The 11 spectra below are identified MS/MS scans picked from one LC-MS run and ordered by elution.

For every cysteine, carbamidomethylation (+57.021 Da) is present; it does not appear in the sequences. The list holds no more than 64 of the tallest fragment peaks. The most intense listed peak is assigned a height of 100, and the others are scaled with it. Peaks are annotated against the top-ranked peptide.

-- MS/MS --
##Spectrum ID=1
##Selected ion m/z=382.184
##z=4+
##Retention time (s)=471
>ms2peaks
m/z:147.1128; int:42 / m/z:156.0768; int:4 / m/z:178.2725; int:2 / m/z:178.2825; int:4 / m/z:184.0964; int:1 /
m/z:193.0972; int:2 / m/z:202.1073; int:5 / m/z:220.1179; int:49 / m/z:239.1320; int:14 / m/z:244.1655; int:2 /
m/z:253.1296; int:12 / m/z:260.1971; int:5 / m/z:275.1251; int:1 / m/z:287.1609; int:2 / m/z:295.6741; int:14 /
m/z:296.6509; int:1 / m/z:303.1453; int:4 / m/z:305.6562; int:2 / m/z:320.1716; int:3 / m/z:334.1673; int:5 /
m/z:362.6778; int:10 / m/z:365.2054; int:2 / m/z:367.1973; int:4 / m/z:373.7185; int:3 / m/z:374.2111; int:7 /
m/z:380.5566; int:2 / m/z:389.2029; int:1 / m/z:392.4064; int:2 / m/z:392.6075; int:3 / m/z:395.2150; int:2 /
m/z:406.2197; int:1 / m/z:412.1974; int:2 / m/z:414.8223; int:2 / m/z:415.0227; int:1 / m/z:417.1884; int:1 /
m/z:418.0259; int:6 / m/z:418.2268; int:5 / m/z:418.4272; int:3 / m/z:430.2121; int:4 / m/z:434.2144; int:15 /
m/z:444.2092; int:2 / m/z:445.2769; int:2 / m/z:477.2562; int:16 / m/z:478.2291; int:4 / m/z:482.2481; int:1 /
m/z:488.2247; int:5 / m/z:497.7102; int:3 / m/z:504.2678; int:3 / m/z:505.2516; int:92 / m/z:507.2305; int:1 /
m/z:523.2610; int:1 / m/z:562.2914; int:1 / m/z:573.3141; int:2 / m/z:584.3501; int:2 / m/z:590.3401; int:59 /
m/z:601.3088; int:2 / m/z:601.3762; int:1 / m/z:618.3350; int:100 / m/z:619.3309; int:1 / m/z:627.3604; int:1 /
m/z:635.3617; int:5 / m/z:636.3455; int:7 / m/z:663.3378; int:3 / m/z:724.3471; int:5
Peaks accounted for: 147.1128: y(1), 296.6509: b(5)-H2O²⁺, 305.6562: b(5)²⁺, 334.1673: b(6)²⁺, 362.6778: b(7)²⁺, 367.1973: y(3), 395.2150: b(3), 444.2092: b(8)²⁺, 478.2291: y(4)-NH3, 482.2481: b(4), 507.2305: b(10)-H2O²⁺, 724.3471: b(7)
Top hit: RTHSQGGYGSQGYK (probable)
Calculated monoisotopic mass: 1524.7070 Da | Intensity explained: 14% | Order not fixed by the main ion series: R1-H3, G9-Q11, G12-Y13

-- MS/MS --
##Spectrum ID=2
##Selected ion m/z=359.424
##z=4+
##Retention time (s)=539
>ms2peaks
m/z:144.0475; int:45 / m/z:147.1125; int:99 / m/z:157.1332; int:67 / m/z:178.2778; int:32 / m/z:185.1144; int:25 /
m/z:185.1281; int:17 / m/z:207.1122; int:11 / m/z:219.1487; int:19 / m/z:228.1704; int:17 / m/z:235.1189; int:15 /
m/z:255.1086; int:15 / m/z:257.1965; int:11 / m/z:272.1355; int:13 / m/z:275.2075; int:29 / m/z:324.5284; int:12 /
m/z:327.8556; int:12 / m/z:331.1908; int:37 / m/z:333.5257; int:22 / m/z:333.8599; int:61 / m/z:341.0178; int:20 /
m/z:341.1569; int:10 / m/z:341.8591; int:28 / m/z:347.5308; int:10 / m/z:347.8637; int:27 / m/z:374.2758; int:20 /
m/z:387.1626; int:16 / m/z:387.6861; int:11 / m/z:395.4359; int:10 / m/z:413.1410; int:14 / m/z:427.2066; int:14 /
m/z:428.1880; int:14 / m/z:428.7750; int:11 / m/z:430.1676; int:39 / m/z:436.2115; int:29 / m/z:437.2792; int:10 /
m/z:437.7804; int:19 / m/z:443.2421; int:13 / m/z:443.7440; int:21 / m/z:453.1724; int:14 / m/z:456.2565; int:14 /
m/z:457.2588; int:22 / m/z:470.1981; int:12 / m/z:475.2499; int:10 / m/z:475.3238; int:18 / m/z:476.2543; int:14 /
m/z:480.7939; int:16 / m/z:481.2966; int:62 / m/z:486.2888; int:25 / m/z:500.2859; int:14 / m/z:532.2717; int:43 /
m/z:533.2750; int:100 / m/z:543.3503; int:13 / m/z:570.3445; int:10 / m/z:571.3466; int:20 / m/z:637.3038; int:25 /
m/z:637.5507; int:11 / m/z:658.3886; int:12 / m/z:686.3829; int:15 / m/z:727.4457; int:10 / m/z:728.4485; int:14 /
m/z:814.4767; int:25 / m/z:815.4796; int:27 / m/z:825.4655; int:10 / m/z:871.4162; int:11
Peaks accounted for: 147.1125: y(1), 207.1122: y(3)²⁺, 219.1487: a(2), 387.6861: y(6)²⁺, 427.2066: y(7)-H2O²⁺, 436.2115: y(7)²⁺, 637.3038: y(5), 871.4162: y(7)
Top hit: VFSTEPHHSEHK (probable)
Calculated monoisotopic mass: 1433.6688 Da | Intensity explained: 15% | Protein's organism: Homo sapiens | Order not fixed by the main ion series: V1-E5, H8-S9, E10-H11

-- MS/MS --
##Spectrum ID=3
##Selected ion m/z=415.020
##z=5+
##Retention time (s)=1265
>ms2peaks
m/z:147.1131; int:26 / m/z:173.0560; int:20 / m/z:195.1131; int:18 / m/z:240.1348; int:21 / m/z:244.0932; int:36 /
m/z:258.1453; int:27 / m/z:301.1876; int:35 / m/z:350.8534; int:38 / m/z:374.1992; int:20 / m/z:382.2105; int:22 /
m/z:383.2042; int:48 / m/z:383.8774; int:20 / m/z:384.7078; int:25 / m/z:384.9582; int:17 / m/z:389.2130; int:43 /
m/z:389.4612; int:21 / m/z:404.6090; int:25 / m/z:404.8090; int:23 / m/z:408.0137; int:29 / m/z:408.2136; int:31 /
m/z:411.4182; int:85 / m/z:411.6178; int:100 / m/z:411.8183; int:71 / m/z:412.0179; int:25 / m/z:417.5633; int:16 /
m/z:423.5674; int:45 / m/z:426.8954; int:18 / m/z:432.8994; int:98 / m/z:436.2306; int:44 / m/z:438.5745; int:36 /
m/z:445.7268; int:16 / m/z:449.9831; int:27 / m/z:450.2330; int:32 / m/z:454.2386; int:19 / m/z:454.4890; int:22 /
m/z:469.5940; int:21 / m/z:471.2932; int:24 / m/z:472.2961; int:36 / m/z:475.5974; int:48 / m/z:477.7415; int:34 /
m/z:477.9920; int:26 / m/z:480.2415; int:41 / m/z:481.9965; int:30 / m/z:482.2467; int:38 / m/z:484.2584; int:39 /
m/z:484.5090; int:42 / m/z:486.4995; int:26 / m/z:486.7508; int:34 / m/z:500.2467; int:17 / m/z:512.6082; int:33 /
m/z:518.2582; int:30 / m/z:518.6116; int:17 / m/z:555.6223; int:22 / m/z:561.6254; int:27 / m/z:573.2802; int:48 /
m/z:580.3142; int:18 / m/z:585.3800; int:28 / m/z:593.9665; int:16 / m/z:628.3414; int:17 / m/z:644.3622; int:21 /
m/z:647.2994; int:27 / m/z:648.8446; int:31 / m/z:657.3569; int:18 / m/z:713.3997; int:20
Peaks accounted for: 147.1131: y(1), 195.1131: y(3)²⁺, 258.1453: y(2)-NH3, 350.8534: b(9)³⁺, 374.1992: b(7)-H2O²⁺, 383.2042: b(7)²⁺, 383.8774: b(10)³⁺, 389.2130: y(3), 411.4182: precursor-H2O⁵⁺, 411.6178: precursor-NH3⁵⁺, 411.8183: precursor-NH3⁵⁺ isotope, 412.0179: precursor-NH3⁵⁺ 2nd isotope, 432.8994: b(11)³⁺, 436.2306: y(10)³⁺, 475.5974: b(12)³⁺, 500.2467: y(4)-H2O, 518.2582: y(4), 518.6116: b(13)³⁺, 561.6254: b(14)³⁺, 580.3142: y(9)-H2O²⁺, 647.2994: y(5), 648.8446: b(11)²⁺
Top hit: HTRLAGEERVFKEENQK (confident)
Calculated monoisotopic mass: 2070.0606 Da | Intensity explained: 43% | Protein's organism: Homo sapiens | Order not fixed by the main ion series: H1-E7, E8-R9, N15-Q16

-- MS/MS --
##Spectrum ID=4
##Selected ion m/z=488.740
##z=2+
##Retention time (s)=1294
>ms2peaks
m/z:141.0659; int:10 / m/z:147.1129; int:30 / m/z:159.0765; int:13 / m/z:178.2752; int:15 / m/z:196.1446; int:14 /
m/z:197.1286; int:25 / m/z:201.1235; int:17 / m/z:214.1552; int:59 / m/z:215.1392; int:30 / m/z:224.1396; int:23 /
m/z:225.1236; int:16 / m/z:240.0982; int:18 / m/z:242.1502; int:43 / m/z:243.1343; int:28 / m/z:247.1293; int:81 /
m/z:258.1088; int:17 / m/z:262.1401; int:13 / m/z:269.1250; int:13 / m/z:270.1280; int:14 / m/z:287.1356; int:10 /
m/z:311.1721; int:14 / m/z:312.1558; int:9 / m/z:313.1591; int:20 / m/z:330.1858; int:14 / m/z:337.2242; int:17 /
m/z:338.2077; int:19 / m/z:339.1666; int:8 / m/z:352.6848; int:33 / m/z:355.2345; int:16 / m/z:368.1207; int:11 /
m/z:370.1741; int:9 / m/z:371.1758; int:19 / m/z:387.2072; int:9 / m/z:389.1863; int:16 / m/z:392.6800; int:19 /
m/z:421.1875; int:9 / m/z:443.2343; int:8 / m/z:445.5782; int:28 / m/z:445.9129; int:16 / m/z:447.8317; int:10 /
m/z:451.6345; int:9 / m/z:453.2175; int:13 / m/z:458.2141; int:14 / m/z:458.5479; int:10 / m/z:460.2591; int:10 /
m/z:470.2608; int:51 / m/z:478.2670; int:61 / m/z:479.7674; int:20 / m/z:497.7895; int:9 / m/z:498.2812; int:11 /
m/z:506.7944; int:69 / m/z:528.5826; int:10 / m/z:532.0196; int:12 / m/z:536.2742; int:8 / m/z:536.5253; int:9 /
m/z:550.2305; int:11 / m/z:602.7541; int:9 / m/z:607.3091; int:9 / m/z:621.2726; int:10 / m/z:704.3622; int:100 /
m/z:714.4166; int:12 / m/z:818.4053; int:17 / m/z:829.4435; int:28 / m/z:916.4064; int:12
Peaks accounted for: 141.0659: b(2)-H2O, 147.1129: y(1), 159.0765: b(2), 352.6848: y(6)²⁺, 370.1741: b(4), 453.2175: y(8)²⁺, 460.2591: y(4)-H2O, 478.2670: y(4), 607.3091: y(5), 704.3622: y(6), 818.4053: y(7)
Top hit: ASNPEPSFK (confident)
Calculated monoisotopic mass: 975.4662 Da | Intensity explained: 23% | Protein's organism: Homo sapiens | Order not fixed by the main ion series: P6-F8

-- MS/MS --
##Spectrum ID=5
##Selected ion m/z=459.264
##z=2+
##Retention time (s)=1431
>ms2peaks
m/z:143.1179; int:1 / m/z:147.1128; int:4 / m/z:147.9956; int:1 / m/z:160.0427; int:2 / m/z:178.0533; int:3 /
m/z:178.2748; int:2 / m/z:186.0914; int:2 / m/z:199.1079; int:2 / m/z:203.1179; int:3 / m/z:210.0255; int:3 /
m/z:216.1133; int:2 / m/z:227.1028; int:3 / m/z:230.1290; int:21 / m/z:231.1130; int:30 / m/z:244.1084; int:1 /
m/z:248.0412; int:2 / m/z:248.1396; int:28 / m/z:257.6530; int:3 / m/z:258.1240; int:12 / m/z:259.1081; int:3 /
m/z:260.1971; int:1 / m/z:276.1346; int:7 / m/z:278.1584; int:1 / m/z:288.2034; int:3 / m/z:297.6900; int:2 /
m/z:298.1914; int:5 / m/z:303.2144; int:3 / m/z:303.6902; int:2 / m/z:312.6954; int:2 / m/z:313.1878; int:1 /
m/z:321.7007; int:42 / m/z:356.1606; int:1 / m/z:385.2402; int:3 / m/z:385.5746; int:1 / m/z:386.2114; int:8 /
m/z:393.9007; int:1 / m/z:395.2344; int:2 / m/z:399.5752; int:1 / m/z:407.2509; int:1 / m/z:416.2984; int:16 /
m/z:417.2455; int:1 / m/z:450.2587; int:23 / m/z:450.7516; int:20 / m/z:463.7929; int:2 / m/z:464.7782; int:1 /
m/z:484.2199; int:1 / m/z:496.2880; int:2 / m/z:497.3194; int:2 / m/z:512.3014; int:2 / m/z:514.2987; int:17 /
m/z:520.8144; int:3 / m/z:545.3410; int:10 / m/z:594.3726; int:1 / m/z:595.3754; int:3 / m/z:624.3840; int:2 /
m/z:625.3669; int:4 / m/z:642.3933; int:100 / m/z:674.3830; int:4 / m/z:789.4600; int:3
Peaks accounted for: 147.1128: y(1), 199.1079: int PE-CO, 227.1028: int PE, 248.1396: a(2), 258.1240: b(2)-H2O, 259.1081: b(2)-NH3, 276.1346: b(2), 303.2144: y(2), 312.6954: y(5)-H2O²⁺, 313.1878: y(5)-NH3²⁺, 321.7007: y(5)²⁺, 356.1606: b(3)-NH3, 386.2114: b(6)²⁺, 395.2344: y(6)²⁺, 416.2984: y(3), 450.2587: precursor-H2O²⁺, 450.7516: precursor-NH3²⁺, 484.2199: b(4)-H2O, 496.2880: int PEIR, 545.3410: y(4), 624.3840: y(5)-H2O, 625.3669: y(5)-NH3, 642.3933: y(5), 789.4600: y(6)
Top hit: QFPEIRK (confident)
Calculated monoisotopic mass: 916.5131 Da | Intensity explained: 70% | Order not fixed by the main ion series: none

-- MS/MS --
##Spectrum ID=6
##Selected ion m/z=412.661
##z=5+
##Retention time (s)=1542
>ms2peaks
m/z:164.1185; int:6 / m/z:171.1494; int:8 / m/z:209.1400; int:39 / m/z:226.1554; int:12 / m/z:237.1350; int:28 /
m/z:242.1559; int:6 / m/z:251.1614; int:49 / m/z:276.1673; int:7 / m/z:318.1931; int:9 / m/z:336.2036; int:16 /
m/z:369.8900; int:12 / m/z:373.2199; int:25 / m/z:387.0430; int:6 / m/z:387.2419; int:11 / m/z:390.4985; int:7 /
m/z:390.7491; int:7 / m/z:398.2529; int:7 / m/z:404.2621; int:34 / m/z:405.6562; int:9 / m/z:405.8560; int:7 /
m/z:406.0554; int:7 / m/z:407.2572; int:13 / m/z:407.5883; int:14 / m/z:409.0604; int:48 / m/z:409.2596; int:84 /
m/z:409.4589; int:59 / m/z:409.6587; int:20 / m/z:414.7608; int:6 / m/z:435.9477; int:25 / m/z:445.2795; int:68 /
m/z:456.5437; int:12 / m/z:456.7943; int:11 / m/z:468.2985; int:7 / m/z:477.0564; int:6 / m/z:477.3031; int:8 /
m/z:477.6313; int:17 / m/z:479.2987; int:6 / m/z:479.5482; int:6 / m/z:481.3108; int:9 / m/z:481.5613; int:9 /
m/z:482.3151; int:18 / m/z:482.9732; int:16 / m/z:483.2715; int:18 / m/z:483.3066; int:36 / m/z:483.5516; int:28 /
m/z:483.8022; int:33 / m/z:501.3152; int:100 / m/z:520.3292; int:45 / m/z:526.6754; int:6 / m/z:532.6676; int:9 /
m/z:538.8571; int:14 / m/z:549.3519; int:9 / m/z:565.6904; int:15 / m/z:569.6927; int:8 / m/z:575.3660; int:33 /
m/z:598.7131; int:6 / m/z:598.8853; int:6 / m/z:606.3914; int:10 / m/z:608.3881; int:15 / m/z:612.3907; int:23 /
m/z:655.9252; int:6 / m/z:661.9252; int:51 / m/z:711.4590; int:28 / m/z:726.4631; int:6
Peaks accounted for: 209.1400: a(2), 226.1554: int PK, 237.1350: b(2), 242.1559: y(4)-H2O²⁺, 251.1614: y(4)²⁺, 318.1931: b(3)-H2O, 336.2036: b(3), 369.8900: b(9)³⁺, 404.2621: y(3), 407.5883: b(10)³⁺, 409.0604: precursor-H2O⁵⁺, 409.2596: precursor-NH3⁵⁺, 409.4589: precursor-NH3⁵⁺ isotope, 409.6587: precursor-NH3⁵⁺ 2nd isotope, 445.2795: b(11)³⁺, 477.6313: b(12)³⁺, 483.2715: b(4), 483.3066: y(4)-H2O, 501.3152: y(4), 520.3292: b(13)³⁺, 575.3660: y(14)³⁺, 608.3881: y(15)³⁺, 726.4631: y(6)
Top hit: HVVFIAQRRILPKPTRK (confident)
Calculated monoisotopic mass: 2058.2691 Da | Intensity explained: 60% | Protein's organism: Homo sapiens | Order not fixed by the main ion series: H1-V2, I5-R9, T15-K17

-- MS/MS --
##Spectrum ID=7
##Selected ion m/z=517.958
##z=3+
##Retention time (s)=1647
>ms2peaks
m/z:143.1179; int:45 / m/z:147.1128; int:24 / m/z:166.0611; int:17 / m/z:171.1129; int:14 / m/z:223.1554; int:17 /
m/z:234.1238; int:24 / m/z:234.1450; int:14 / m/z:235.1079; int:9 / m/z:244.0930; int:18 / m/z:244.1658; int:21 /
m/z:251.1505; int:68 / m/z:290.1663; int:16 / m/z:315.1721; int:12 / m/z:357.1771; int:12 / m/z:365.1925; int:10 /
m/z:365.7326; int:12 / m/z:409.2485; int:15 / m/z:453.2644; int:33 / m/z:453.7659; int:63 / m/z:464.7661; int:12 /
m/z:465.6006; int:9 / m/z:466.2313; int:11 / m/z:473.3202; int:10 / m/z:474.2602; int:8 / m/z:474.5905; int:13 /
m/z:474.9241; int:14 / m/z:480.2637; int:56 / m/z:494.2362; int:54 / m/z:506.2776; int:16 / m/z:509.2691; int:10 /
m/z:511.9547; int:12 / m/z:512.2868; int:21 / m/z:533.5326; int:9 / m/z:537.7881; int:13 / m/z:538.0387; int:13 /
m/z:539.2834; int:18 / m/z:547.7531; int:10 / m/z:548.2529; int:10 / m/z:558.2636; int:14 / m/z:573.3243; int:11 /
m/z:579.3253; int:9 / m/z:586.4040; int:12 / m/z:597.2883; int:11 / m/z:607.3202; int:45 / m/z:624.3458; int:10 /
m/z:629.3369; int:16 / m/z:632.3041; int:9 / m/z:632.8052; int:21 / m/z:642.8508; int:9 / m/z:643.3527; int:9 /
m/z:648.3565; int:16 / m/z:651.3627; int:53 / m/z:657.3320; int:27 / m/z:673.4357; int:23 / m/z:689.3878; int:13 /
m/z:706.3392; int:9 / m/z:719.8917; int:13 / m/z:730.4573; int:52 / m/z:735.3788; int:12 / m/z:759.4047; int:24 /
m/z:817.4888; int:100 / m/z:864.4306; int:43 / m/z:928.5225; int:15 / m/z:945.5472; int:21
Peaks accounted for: 143.1179: int LG-CO, 147.1128: y(1), 171.1129: int LG, 223.1554: a(2), 244.0930: int NE, 251.1505: b(2), 357.1771: int NEL, 365.1925: b(3), 365.7326: y(7)²⁺, 409.2485: y(8)²⁺, 464.7661: y(9)-NH3²⁺, 473.3202: y(4), 480.2637: y(13)³⁺, 494.2362: b(4), 511.9547: precursor-H2O³⁺, 512.2868: precursor-NH3³⁺, 579.3253: a(5), 586.4040: y(5), 607.3202: b(5), 642.8508: y(12)-NH3²⁺, 643.3527: y(12)-NH3²⁺ isotope, 651.3627: y(12)²⁺, 673.4357: y(6), 719.8917: y(13)²⁺, 730.4573: y(7), 735.3788: b(6), 817.4888: y(8), 928.5225: y(9)-NH3, 945.5472: y(9)
Top hit: LHNELQSGSLRLGK (confident)
Calculated monoisotopic mass: 1550.8529 Da | Intensity explained: 57% | Protein's organism: Homo sapiens | Order not fixed by the main ion series: R11-G13

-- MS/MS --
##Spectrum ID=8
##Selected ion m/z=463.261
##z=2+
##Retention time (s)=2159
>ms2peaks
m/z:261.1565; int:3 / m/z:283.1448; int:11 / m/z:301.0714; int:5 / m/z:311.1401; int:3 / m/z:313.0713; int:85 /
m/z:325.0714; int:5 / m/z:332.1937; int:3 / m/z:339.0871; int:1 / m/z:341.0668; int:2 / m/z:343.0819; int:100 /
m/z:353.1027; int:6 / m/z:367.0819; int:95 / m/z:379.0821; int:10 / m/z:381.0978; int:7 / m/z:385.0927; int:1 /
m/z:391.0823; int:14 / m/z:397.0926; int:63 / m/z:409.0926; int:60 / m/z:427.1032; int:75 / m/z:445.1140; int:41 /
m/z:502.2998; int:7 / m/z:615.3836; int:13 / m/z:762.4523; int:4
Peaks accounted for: 261.1565: y(3), 283.1448: a(2), 311.1401: b(2), 332.1937: y(4), 502.2998: y(6), 615.3836: y(7), 762.4523: y(8)
Top hit: YFLGIAGGK (probable)
Calculated monoisotopic mass: 924.5069 Da | Intensity explained: 7% | Order not fixed by the main ion series: G4-I5, G7-K9

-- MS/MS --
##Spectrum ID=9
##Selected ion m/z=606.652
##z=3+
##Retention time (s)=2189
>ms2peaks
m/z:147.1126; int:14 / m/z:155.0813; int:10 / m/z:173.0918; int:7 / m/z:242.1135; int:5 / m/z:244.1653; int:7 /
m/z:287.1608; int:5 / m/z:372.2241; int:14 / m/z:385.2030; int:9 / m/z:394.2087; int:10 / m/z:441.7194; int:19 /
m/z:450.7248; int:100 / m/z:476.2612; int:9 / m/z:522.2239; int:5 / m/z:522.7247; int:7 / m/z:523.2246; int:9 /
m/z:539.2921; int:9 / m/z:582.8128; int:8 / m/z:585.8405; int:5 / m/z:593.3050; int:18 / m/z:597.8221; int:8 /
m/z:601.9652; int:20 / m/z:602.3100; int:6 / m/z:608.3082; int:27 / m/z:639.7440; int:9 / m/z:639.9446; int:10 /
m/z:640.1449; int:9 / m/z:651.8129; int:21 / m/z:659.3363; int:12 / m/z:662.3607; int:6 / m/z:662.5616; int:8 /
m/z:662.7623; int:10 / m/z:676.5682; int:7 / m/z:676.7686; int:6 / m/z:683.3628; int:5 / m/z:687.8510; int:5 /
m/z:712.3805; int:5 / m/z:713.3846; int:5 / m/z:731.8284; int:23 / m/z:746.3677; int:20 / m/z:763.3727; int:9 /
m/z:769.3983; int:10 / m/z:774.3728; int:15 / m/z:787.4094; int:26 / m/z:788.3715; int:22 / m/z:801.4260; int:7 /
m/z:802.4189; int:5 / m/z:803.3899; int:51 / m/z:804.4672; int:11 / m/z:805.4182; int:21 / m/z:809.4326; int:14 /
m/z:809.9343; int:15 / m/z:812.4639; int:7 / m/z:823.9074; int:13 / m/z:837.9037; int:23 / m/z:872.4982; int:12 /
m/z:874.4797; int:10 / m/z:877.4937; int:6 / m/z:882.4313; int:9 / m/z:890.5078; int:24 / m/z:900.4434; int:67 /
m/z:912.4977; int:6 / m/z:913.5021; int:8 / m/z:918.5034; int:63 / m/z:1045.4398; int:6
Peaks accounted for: 147.1126: y(1), 155.0813: int PG, 173.0918: a(2), 242.1135: int PGS, 372.2241: y(4), 394.2087: b(7)-H2O²⁺, 441.7194: y(10)-H2O²⁺, 450.7248: y(10)²⁺, 539.2921: b(5)-H2O, 602.3100: y(6), 659.3363: y(7), 746.3677: y(8), 787.4094: b(7)-H2O, 803.3899: y(9), 805.4182: b(7), 809.4326: y(16)²⁺, 809.9343: y(16)²⁺ isotope, 882.4313: y(10)-H2O, 890.5078: a(8), 900.4434: y(10), 918.5034: b(8)
Top hit: EASLRFTLPGSGTEGPAK (confident)
Calculated monoisotopic mass: 1816.9319 Da | Intensity explained: 54% | Protein's organism: Homo sapiens | Order not fixed by the main ion series: E1-A2, S3-T7, T13-E14, G15-A17

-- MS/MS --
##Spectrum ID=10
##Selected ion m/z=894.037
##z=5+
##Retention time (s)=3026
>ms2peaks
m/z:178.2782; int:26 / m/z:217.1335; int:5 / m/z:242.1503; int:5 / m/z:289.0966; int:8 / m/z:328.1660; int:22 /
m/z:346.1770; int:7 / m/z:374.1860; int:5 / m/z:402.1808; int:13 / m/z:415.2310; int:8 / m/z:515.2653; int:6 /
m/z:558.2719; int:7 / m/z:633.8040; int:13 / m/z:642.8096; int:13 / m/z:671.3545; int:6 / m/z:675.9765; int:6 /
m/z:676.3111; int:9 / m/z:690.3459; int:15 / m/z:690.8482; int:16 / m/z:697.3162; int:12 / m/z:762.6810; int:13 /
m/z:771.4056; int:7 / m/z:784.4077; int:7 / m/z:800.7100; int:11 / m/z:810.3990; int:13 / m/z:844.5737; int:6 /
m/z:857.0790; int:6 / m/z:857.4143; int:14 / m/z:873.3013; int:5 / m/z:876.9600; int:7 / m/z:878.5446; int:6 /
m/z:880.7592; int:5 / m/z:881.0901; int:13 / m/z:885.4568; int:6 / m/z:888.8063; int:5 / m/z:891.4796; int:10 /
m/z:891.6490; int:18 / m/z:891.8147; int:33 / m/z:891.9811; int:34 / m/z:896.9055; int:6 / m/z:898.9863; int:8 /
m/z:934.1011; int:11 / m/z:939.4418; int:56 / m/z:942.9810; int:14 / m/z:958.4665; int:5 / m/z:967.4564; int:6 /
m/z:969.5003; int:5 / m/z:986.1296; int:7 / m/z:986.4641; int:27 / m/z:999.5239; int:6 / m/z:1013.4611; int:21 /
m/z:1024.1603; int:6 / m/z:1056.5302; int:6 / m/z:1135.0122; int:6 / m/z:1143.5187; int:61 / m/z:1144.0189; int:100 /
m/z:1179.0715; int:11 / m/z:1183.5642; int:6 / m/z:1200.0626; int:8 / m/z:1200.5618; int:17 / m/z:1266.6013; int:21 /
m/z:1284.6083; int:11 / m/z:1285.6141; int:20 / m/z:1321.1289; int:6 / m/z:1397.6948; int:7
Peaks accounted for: 242.1503: int AGL, 289.0966: int CAG, 328.1660: int PFT-H2O, 346.1770: int PFT, 402.1808: int CAGL, 633.8040: b(11)-H2O²⁺, 642.8096: b(11)²⁺, 675.9765: y(17)³⁺, 676.3111: y(17)³⁺ isotope, 690.3459: b(12)-H2O²⁺, 690.8482: b(12)-H2O²⁺ isotope, 697.3162: b(6), 762.6810: y(19)³⁺, 784.4077: b(14)²⁺, 810.3990: b(7), 857.0790: y(22)³⁺, 857.4143: y(22)³⁺ isotope, 880.7592: y(23)³⁺, 881.0901: y(23)³⁺ isotope, 934.1011: y(24)³⁺, 939.4418: b(8), 986.1296: y(26)³⁺, 1013.4611: y(17)²⁺, 1135.0122: y(19)-NH3²⁺, 1143.5187: y(19)²⁺, 1144.0189: y(19)²⁺ isotope, 1183.5642: b(10), 1200.0626: y(20)²⁺, 1200.5618: y(20)²⁺ isotope, 1266.6013: b(11)-H2O, 1284.6083: b(11), 1397.6948: b(12)
Top hit: DTTHLEIEPFTLLGVCAGLIPYPHHNQSPRNTYQCAMGK (probable)
Calculated monoisotopic mass: 4465.1406 Da | Intensity explained: 62% | Order not fixed by the main ion series: D1-E6, P9-F10, G18-L19, P21-Y22, P23-K39

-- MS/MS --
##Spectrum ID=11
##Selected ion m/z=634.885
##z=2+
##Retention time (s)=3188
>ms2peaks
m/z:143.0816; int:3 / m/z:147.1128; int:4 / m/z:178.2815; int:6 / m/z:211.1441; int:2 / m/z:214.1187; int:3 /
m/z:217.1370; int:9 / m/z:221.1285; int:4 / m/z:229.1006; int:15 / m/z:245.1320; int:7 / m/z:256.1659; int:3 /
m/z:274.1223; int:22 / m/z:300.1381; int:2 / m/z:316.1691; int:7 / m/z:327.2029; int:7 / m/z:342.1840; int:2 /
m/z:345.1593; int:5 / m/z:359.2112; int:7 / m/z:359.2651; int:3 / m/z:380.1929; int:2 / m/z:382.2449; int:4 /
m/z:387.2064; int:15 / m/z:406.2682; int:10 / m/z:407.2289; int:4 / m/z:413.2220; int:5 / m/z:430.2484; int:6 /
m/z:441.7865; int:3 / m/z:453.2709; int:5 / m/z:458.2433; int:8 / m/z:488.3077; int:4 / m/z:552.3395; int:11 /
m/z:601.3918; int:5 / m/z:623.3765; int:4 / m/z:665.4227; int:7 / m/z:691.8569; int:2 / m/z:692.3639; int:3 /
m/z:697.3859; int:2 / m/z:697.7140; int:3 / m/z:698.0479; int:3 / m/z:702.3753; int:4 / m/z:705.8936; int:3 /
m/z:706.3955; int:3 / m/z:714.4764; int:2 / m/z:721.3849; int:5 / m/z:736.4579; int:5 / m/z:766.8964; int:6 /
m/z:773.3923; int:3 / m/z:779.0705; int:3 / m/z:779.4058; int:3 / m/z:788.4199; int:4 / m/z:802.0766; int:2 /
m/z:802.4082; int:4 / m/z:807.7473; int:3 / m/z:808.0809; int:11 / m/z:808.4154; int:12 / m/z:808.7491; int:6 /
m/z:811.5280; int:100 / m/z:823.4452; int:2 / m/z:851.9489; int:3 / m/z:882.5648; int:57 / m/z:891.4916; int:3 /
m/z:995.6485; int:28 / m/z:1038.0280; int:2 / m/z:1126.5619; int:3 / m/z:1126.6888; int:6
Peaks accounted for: 143.0816: b(2), 147.1128: y(1), 211.1441: int PL, 217.1370: int ML-CO, 245.1320: int ML, 274.1223: b(3), 316.1691: int AML, 359.2112: a(4), 359.2651: y(3), 387.2064: b(4), 406.2682: y(7)²⁺, 413.2220: int MLAP, 430.2484: a(5), 441.7865: y(8)²⁺, 453.2709: int PLLE, 458.2433: b(5), 488.3077: y(4), 552.3395: int PLLEV, 601.3918: y(5), 665.4227: int PLLEVI, 714.4764: y(6), 811.5280: y(7), 882.5648: y(8), 995.6485: y(9), 1126.6888: y(10)
Top hit: AAMLAPLLEVIK (confident)
Calculated monoisotopic mass: 1267.7574 Da | Intensity explained: 67% | Protein's organism: Homo sapiens | Order not fixed by the main ion series: V10-I11
Apparently also in the isolation window: EHLLLDLGLEAEYRIQVHPYK (4+), giving 380.1929: b(3), 407.2289: y(3), 721.3849: b(6), 891.4916: b(8)

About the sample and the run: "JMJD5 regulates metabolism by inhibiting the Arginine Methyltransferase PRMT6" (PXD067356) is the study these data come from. Organisms in this study: Homo sapiens and Mus musculus. Recorded for this sample: genotype: JMJD5 catalytically dead mutant. Enzyme used for proteolysis: trypsin. Data were collected with HCD fragmentation on Orbitrap Fusion Lumos.